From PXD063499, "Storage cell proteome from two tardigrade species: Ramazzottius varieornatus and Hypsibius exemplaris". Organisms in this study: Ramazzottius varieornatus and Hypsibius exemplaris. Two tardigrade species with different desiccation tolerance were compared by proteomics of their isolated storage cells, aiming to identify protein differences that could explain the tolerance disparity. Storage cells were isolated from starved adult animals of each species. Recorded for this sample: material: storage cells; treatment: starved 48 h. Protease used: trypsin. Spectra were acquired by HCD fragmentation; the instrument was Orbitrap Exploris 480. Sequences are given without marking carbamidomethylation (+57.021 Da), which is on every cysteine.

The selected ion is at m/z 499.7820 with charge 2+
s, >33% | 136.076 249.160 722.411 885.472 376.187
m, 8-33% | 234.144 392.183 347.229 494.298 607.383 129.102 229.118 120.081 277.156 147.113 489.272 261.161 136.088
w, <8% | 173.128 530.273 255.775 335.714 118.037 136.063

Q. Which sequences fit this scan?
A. LYDIFLSK
P(correct): 0.99

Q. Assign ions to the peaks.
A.
imm. F 120.081
y1-H2O 129.102
imm. Y 136.076
y1 147.113
int DI 229.118
y2 234.144
a2 249.160
int IF 261.161
b2 277.156
y3 347.229
int DIF 376.187
b3 392.183
int DIFL 489.272
y4 494.298
y5 607.383
y6 722.411
y7 885.472

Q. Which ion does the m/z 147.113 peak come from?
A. Assignment for m/z 147.113: y1, i.e. the last residue (K), charge 1+.